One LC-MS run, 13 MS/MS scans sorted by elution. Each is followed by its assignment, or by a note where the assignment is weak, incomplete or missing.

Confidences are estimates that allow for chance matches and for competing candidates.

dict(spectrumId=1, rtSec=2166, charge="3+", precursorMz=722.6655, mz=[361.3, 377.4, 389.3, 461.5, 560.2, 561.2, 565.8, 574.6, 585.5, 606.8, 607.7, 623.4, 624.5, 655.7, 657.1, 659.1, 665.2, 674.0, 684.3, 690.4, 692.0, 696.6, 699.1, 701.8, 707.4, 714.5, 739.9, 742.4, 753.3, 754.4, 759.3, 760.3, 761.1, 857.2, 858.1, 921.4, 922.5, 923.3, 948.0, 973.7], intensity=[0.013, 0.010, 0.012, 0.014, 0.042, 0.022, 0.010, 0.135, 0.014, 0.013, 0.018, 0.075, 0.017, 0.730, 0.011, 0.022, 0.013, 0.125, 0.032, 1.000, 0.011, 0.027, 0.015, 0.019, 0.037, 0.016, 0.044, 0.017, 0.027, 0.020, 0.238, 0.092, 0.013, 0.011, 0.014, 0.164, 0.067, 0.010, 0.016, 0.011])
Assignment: [TMT6plex]-GSNSDS[Phospho]PPGHPAPAPSPER
Estimated confidence: probable
Modifications: a TMT 6/10/11-plex tag on the N-terminus and phosphorylation on S6 | Taxon: Mus musculus | Measured neutral mass: 2164.975 Da
Identified fragments:
  560.2 y16³⁺
  574.6 b10-H3PO4²⁺
  655.7 y13²⁺
  753.3 y7
  759.3 b6-H3PO4
  760.3 b6-H3PO4 isotope
  921.4 y9
  922.5 y9 isotope

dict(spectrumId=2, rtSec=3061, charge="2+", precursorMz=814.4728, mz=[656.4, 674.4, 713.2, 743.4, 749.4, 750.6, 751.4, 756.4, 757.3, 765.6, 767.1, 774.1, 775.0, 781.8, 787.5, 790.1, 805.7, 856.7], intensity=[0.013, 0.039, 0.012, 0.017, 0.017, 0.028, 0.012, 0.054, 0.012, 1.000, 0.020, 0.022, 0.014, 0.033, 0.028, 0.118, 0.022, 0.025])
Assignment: [TMT6plex]-K[TMT6plex]S[Phospho]SLPNSK[TMT6plex]
Estimated confidence: possible
Runners-up: [TMT6plex]-K[TMT6plex]SS[Phospho]LPNSK[TMT6plex] - unlikely
Measured neutral mass: 1626.931 Da
Identified fragments, taking the likeliest candidate:
  674.4 y4
  743.4 b3-H3PO4
  765.6 p-H3PO4²⁺
  787.5 y5

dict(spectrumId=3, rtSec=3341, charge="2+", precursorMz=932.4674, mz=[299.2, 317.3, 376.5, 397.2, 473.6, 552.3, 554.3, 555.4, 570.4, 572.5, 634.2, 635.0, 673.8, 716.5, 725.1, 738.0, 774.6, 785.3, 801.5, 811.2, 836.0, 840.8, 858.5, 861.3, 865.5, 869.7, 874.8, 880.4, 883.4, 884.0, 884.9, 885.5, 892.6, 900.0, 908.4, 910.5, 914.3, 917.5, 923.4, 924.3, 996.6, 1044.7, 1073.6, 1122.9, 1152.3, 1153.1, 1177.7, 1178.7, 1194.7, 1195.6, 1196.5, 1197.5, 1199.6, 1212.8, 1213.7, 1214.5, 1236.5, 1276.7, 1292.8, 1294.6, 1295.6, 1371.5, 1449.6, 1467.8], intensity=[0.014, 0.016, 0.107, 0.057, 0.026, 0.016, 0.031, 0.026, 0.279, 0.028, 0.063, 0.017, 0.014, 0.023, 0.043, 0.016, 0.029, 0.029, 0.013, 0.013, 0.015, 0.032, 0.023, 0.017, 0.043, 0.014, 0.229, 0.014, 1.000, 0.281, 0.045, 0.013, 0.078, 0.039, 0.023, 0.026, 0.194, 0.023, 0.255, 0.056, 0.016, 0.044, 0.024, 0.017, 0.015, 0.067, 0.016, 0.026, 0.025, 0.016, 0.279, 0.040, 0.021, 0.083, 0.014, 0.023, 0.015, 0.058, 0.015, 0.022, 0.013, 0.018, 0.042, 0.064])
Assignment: [TMT6plex]-S[Phospho]PGTPAGEGSGSPPK[TMT6plex]
Estimated confidence: probable
Runners-up: [TMT6plex]-SPGT[Phospho]PAGEGSGSPPK[TMT6plex] - unlikely
Modifications: a TMT 6/10/11-plex tag on the N-terminus, phosphorylation on S1 and a TMT 6/10/11-plex tag on K15 | Taxon: Mus musculus | Measured neutral mass: 1862.920 Da
Identified fragments, taking the likeliest candidate:
  376.5 y1
  397.2 b1
  473.6 y2
  554.3 b4-H3PO4
  570.4 y3
  801.5 y6
  858.5 y7
  883.4 p-H3PO4²⁺
  923.4 p-H2O²⁺
  1044.7 y9
  1194.7 y11-H2O
  1195.6 y11-H2O isotope
  1196.5 b12-H3PO4
  1197.5 b12-H3PO4 isotope
  1212.8 y11
  1213.7 y11 isotope
  1276.7 b12-H2O
  1294.6 b12
  1295.6 b12 isotope
  1467.8 y14

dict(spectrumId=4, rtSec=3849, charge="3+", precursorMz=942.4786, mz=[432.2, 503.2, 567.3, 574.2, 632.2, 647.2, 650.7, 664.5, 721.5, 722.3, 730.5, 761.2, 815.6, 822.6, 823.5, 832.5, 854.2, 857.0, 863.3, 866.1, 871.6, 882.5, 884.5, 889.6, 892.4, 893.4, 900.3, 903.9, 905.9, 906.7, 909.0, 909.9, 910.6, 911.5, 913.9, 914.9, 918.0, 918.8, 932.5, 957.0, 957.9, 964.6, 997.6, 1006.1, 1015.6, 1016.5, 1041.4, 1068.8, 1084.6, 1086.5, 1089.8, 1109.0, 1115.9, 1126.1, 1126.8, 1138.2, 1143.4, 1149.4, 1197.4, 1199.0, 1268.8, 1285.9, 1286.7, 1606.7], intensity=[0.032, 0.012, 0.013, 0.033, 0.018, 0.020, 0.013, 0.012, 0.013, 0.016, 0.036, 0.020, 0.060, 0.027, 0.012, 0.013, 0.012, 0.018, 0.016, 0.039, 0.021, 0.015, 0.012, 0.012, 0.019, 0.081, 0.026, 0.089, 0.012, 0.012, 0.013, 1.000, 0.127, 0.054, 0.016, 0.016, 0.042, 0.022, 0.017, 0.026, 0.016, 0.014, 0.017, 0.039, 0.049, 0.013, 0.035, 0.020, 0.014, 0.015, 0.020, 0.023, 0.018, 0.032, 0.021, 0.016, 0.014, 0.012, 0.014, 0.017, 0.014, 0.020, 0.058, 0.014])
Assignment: [TMT6plex]-SDAAPAAS[Phospho]DSK[TMT6plex]PSSAEPAPSSK[TMT6plex]
Estimated confidence: possible
Runners-up: [TMT6plex]-SDAAPAASDS[Phospho]K[TMT6plex]PSSAEPAPSSK[TMT6plex] - unlikely; [TMT6plex]-SDAAPAASDSK[TMT6plex]PSS[Phospho]AEPAPSSK[TMT6plex] - unlikely
Taxon: Mus musculus | Measured neutral mass: 2824.414 Da
Identified fragments, taking the likeliest candidate:
  432.2 b2
  574.2 b4
  815.6 y6
  822.6 y12²⁺
  866.1 y13²⁺
  909.9 p-H3PO4³⁺
  957.0 b16-H3PO4²⁺
  1015.6 y8
  1016.5 y8 isotope
  1041.4 b18-H3PO4²⁺
  1126.8 y18²⁺
  1286.7 y11

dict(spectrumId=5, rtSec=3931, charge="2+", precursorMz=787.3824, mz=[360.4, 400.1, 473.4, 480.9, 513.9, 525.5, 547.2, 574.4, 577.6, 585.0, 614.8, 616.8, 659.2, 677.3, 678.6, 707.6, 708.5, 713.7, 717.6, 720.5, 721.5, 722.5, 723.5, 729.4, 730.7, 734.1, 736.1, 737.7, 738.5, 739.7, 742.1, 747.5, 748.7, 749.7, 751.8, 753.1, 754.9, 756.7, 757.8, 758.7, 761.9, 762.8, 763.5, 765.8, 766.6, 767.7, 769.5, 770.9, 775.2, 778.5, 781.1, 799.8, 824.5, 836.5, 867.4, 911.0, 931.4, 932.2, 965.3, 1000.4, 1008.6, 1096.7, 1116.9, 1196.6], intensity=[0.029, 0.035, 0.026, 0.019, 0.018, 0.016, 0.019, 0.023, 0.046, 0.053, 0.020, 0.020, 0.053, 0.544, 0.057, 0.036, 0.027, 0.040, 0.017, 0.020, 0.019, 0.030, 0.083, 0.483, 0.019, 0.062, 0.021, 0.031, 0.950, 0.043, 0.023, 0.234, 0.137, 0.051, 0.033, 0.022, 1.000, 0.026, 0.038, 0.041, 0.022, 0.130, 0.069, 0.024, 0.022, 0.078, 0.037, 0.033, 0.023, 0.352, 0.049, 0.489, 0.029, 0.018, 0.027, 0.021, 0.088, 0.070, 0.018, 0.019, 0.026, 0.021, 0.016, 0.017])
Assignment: [TMT6plex]-GGYST[Phospho]PQTLANR
Estimated confidence: possible
Runners-up: [TMT6plex]-GGYS[Phospho]TPQTLANR - unlikely
Taxon: Mus musculus | Measured neutral mass: 1572.750 Da
Identified fragments, taking the likeliest candidate:
  360.4 y3
  473.4 y4
  574.4 y5
  677.3 b5-H3PO4
  738.5 p-H3PO4²⁺
  747.5 a5
  778.5 p-H2O²⁺
  799.8 y7
  1000.4 b7

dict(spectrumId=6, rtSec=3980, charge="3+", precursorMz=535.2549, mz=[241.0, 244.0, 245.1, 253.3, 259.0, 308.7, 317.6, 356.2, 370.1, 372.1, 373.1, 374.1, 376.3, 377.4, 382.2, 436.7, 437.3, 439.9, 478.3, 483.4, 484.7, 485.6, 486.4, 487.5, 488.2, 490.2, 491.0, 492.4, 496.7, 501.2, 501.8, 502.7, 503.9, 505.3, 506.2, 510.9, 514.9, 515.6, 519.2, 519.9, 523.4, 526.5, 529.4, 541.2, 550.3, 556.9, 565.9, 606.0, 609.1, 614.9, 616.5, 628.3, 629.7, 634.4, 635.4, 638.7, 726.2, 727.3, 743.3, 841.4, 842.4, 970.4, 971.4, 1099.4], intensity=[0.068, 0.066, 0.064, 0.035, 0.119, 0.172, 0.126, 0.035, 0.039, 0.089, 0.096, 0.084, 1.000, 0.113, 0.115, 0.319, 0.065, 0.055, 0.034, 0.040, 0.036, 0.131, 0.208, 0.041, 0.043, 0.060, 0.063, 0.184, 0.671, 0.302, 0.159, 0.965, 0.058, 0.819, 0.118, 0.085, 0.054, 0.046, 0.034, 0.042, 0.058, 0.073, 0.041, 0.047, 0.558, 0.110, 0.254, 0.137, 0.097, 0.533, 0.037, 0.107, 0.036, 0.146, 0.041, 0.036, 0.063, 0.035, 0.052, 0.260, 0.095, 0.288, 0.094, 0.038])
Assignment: [TMT6plex]-S[Phospho]ESLDEEEK[TMT6plex]
Estimated confidence: likely
Runners-up: [TMT6plex]-SES[Phospho]LDEEEK[TMT6plex] - unlikely
Taxon: Mus musculus | Measured neutral mass: 1602.743 Da
Identified fragments, taking the likeliest candidate:
  253.3 y2²⁺
  372.1 b5-H3PO4²⁺
  376.3 y1
  377.4 y1 isotope
  382.2 y4²⁺
  436.7 b6-H3PO4²⁺
  439.9 y5²⁺
  485.6 b6²⁺
  496.7 y6²⁺
  501.2 b7-H3PO4²⁺
  502.7 p-H3PO4³⁺
  505.3 y2
  506.2 y2 isotope
  541.2 b7-H2O²⁺
  550.3 b7²⁺
  565.9 b8-H3PO4²⁺
  606.0 b8-H2O²⁺
  614.9 b8²⁺
  628.3 b4-H3PO4
  634.4 y3
  635.4 y3 isotope
  726.2 b4
  727.3 b4 isotope
  743.3 b5-H3PO4
  841.4 b5
  842.4 b5 isotope
  970.4 b6
  971.4 b6 isotope
  1099.4 b7

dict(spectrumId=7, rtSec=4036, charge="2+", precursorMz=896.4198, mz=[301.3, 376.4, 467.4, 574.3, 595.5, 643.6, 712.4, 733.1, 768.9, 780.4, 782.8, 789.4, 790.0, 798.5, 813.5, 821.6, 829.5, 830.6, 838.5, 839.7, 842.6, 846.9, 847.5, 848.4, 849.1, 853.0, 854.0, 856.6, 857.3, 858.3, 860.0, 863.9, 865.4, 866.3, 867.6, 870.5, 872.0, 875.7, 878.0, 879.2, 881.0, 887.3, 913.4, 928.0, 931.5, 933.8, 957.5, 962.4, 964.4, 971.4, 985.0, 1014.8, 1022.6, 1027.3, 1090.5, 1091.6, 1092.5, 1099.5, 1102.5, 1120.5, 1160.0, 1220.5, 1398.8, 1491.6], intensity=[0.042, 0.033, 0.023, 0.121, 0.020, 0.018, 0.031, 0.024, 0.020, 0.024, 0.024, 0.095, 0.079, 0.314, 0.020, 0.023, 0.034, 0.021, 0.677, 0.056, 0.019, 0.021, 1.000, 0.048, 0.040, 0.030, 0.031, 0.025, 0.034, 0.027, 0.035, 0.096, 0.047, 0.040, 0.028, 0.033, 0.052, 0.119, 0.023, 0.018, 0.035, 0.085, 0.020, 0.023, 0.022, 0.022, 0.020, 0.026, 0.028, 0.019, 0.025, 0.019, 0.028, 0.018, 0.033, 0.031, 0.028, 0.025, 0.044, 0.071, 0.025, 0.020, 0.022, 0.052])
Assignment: [TMT6plex]-APS[Phospho]QAAESS[Phospho]PTK[TMT6plex]
Estimated confidence: probable
Runners-up: [TMT6plex]-APS[Phospho]QAAES[Phospho]SPTK[TMT6plex] - unlikely
Modifications: a TMT 6/10/11-plex tag on the N-terminus, phosphorylation on S3, phosphorylation on S9 and a TMT 6/10/11-plex tag on K12 | Taxon: Mus musculus | Measured neutral mass: 1790.825 Da
Identified fragments, taking the likeliest candidate:
  301.3 b1
  376.4 y1
  467.4 b3-H3PO4
  574.3 y3
  595.5 b4-H3PO4
  643.6 y4-H3PO4
  847.5 p-H3PO4²⁺
  887.3 p-H2O²⁺
  957.5 y6
  964.4 b7
  1099.5 y8
  1120.5 b9-H3PO4
  1491.6 y11

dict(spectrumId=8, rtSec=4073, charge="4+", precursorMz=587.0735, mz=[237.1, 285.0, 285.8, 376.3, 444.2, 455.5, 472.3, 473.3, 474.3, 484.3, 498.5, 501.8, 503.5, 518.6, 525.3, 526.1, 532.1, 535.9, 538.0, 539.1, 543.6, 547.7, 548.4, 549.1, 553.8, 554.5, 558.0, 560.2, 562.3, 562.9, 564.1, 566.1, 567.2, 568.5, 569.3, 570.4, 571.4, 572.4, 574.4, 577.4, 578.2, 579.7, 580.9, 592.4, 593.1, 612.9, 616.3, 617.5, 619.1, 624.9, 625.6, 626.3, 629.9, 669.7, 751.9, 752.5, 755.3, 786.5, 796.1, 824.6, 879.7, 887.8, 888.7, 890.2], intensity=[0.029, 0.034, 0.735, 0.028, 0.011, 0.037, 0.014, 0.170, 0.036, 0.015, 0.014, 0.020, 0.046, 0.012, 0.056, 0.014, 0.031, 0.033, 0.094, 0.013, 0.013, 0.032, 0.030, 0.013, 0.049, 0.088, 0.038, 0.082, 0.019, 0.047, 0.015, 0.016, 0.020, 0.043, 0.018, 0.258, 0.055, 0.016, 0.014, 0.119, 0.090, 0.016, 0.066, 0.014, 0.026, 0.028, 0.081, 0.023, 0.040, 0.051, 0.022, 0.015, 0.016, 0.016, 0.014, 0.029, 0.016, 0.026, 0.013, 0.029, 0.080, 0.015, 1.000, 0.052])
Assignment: [TMT6plex]-TTPSPK[TMT6plex]T[Phospho]PPGSGEPPK[TMT6plex]
Estimated confidence: probable
Runners-up: [TMT6plex]-TTPS[Phospho]PK[TMT6plex]TPPGSGEPPK[TMT6plex] - unlikely
Modifications: a TMT 6/10/11-plex tag on the N-terminus, a TMT 6/10/11-plex tag on K6, phosphorylation on T7 and a TMT 6/10/11-plex tag on K16 | Taxon: Mus musculus | Measured neutral mass: 2344.265 Da
Identified fragments, taking the likeliest candidate:
  285.8 y3²⁺
  376.3 y1
  473.3 y2
  474.3 y2 isotope
  535.9 b6²⁺
  547.7 y9²⁺
  570.4 y3
  571.4 y3 isotope
  577.4 b7-H3PO4²⁺ or y12³⁺
  616.3 b4
  617.5 b4 isotope
  879.7 b13-H2O²⁺
  888.7 b13²⁺

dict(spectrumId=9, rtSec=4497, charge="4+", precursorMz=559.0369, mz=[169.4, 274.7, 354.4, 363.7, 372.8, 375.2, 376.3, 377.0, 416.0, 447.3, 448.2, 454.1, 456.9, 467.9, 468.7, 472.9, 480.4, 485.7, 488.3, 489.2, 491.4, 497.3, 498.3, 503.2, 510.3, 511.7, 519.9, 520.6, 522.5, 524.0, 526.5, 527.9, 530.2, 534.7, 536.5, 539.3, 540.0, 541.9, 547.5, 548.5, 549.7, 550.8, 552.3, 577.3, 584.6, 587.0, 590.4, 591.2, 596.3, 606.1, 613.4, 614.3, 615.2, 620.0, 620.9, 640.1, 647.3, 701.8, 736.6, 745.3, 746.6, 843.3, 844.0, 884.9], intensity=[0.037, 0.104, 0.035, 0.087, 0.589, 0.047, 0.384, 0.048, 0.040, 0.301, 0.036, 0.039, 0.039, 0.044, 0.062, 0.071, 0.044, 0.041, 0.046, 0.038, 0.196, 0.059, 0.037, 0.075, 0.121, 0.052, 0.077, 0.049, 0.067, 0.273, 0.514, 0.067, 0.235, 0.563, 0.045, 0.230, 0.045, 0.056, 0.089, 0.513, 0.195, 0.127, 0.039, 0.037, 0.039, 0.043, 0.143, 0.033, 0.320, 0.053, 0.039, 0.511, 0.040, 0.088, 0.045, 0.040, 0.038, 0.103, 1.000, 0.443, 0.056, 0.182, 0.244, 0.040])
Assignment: [TMT6plex]-SHSS[Phospho]PSLNPDASPVTAK[TMT6plex]
Estimated confidence: possible
Runners-up: [TMT6plex]-SHSSPS[Phospho]LNPDASPVTAK[TMT6plex] - unlikely; [TMT6plex]-SHS[Phospho]SPSLNPDASPVTAK[TMT6plex] - unlikely; [TMT6plex]-SHSSPSLNPDAS[Phospho]PVTAK[TMT6plex] - unlikely
Taxon: Mus musculus | Measured neutral mass: 2232.118 Da
Identified fragments, taking the likeliest candidate:
  274.7 y3²⁺
  354.4 b5-H3PO4²⁺
  372.8 y5²⁺
  376.3 y1
  447.3 y2
  448.2 y2 isotope
  534.7 p-H3PO4⁴⁺
  548.5 y3
  549.7 y3 isotope
  701.8 b11²⁺
  736.6 b12-H2O²⁺
  745.3 b12²⁺
  843.3 b14²⁺

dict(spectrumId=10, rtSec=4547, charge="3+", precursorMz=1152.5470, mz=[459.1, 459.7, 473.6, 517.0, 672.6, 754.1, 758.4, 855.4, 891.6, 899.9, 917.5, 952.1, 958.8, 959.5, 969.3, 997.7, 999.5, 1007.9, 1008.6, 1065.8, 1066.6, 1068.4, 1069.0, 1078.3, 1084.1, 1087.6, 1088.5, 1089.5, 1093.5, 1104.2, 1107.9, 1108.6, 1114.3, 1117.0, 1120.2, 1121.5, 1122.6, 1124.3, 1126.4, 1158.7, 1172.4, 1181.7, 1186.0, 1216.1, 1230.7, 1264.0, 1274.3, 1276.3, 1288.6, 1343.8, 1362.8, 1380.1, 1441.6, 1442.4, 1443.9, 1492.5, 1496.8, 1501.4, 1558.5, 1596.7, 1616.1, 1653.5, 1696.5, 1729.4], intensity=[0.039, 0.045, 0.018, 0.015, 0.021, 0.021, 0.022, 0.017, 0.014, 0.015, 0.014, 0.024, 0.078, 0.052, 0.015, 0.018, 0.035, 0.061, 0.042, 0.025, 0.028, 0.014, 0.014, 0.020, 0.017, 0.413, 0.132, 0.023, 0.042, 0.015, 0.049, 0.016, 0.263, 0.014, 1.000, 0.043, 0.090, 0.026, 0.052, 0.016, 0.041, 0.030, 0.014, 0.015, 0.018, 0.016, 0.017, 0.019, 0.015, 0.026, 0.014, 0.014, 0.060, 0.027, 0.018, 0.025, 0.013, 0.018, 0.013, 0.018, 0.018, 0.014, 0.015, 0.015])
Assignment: [TMT6plex]-QK[TMT6plex]S[Phospho]DAEEDGVTGSQDEEDS[Phospho]K[TMT6plex]PK[TMT6plex]
Estimated confidence: unlikely
Runners-up: [TMT6plex]-QK[TMT6plex]S[Phospho]DAEEDGVTGS[Phospho]QDEEDSK[TMT6plex]PK[TMT6plex] - unlikely; [TMT6plex]-QK[TMT6plex]S[Phospho]DAEEDGVT[Phospho]GSQDEEDSK[TMT6plex]PK[TMT6plex] - unlikely
Taxon: Mus musculus | Measured neutral mass: 3454.619 Da
Identified fragments, taking the likeliest candidate:
  758.4 y9-H3PO4²⁺
  1007.9 y14²⁺
  1065.8 y15²⁺
  1107.9 b16²⁺
  1120.2 p-H3PO4³⁺
  1172.4 b17²⁺
  1343.8 b8-H3PO4
  1441.6 b8

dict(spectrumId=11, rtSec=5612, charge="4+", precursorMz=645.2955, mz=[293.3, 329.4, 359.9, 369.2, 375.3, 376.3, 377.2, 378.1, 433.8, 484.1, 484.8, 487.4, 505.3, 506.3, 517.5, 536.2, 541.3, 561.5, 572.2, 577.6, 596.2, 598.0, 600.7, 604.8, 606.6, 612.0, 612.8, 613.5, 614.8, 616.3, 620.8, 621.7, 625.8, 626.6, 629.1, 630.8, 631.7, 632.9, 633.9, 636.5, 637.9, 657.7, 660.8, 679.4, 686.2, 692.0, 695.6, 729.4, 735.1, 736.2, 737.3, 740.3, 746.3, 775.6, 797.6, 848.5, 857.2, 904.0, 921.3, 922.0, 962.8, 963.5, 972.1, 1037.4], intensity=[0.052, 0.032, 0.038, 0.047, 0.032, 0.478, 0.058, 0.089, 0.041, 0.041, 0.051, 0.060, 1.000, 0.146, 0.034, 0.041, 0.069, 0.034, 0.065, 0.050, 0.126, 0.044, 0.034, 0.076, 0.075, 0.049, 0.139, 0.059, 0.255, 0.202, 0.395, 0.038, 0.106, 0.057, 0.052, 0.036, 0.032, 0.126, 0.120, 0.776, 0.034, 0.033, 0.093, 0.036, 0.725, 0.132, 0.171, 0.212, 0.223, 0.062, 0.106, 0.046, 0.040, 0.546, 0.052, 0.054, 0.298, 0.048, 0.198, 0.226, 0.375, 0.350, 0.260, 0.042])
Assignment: [TMT6plex]-TTRS[Phospho]PDTSAYC[Carbamidomethyl]YETMEK[TMT6plex]
Estimated confidence: possible
Runners-up: [TMT6plex]-TTRSPDTS[Phospho]AYC[Carbamidomethyl]YETMEK[TMT6plex] - unlikely; [TMT6plex]-TT[Phospho]RSPDTSAYC[Carbamidomethyl]YETMEK[TMT6plex] - unlikely; [TMT6plex]-TTRSPDTSAY[Phospho]C[Carbamidomethyl]YETMEK[TMT6plex] - unlikely
Taxon: Mus musculus | Measured neutral mass: 2577.153 Da
Identified fragments, taking the likeliest candidate:
  329.4 b4-H3PO4²⁺
  376.3 y1
  377.2 y1 isotope
  378.1 b4²⁺ or b5-H3PO4²⁺
  487.4 y2-H2O
  505.3 y2
  506.3 y2 isotope
  620.8 p-H3PO4⁴⁺
  636.5 y3
  695.6 b10²⁺
  737.3 y4
  775.6 b11²⁺
  857.2 b12²⁺
  921.3 b13²⁺
  962.8 b14-H2O²⁺
  972.1 b14²⁺
  1037.4 b15²⁺

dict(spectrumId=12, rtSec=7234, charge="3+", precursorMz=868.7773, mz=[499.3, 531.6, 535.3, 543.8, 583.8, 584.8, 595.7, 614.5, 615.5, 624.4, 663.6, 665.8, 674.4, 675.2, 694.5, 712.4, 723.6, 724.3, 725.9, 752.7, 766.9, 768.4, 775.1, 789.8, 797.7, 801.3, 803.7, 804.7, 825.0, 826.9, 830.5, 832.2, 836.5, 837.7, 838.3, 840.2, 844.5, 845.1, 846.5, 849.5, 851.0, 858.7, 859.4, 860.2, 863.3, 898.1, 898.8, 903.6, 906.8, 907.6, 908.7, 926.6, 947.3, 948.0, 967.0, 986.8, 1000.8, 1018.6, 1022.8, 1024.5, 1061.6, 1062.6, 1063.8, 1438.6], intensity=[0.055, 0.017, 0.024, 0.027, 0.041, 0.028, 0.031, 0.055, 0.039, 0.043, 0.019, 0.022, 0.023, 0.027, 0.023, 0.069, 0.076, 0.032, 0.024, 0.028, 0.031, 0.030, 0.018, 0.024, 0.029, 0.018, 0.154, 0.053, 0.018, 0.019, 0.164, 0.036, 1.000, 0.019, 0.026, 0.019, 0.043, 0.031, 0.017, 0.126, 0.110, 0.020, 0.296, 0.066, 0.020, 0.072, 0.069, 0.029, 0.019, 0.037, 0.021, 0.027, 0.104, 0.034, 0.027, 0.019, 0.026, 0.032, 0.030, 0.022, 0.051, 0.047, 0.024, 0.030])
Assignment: [TMT6plex]-S[Phospho]LSDPK[TMT6plex]PLS[Phospho]PTAEESAK[TMT6plex]
Estimated confidence: possible
Runners-up: [TMT6plex]-SLS[Phospho]DPK[TMT6plex]PLS[Phospho]PTAEESAK[TMT6plex] - possible
Taxon: Mus musculus | Measured neutral mass: 2603.310 Da
Identified fragments, taking the likeliest candidate:
  499.3 b3-H3PO4
  712.4 b4
  723.6 b9-H3PO4²⁺
  836.5 p-H3PO4³⁺
  849.5 y12-H3PO4²⁺
  947.3 y13²⁺
  1061.6 y8
  1438.6 y11

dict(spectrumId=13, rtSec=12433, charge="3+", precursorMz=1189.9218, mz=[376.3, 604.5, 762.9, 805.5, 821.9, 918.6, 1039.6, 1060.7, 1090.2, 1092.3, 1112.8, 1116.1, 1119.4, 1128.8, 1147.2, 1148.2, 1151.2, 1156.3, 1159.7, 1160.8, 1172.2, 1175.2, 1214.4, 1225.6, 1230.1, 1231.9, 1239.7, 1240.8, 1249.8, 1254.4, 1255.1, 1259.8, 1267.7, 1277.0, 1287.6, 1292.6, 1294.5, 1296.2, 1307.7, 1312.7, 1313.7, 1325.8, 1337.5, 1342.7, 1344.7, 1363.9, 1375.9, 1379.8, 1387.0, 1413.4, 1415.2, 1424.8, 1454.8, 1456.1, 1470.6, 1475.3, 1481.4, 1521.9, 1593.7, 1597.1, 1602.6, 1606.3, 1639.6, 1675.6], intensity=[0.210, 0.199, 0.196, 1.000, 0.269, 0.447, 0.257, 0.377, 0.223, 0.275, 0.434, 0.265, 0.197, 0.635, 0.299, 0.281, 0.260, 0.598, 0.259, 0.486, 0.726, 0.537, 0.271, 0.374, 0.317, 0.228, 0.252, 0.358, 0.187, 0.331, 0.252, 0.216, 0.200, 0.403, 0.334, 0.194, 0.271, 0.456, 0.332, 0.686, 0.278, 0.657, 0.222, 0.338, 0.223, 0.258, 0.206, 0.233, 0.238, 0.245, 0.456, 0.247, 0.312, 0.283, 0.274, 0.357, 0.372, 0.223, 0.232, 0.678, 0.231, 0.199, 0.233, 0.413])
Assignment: [TMT6plex]-SYSS[Phospho]SSGSLM[Oxidation]PSLENLDLSQVAAISNDLK[TMT6plex]
Estimated confidence: unlikely
Runners-up: [TMT6plex]-SYS[Phospho]SSSGSLM[Oxidation]PSLENLDLSQVAAISNDLK[TMT6plex] - unlikely; [TMT6plex]-SYSSS[Phospho]SGSLM[Oxidation]PSLENLDLSQVAAISNDLK[TMT6plex] - unlikely; [TMT6plex]-SYSSSS[Phospho]GSLM[Oxidation]PSLENLDLSQVAAISNDLK[TMT6plex] - unlikely
Measured neutral mass: 3566.744 Da
Identified fragments, taking the likeliest candidate:
  376.3 y1
  604.5 y3
  805.5 y5
  918.6 y6
  1060.7 y8
  1092.3 b19-H3PO4²⁺
  1128.8 y19²⁺
  1156.3 b20-H3PO4²⁺
  1159.7 y9
  1249.8 y21-H2O²⁺
  1254.4 b21²⁺
  1277.0 b23-H3PO4²⁺
  1287.6 y10
  1294.5 b10-H2O
  1312.7 b10
  1313.7 b10 isotope
  1325.8 b23²⁺
  1597.1 b28²⁺

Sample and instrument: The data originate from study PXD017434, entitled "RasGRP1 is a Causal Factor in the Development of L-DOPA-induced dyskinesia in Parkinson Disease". Sample from Mus musculus. The study asks how striatal RasGRP1 contributes to L-DOPA-induced dyskinesia in a 6-hydroxydopamine lesioned mouse model of Parkinson disease. Striatum from wild type and RasGRP1 knockout mice treated with L-DOPA was analysed by TMT-labelled phosphoproteomics, with both genotypes multiplexed in each plex. Sample conditions: material: striatum; treatment: L-DOPA; extract: phosphopeptide enrichment (Fe-NTA). The proteins underwent trypsin digestion. Which instrument and fragmentation? Orbitrap Fusion and CID. Fragment m/z values are accurate only to about 0.5.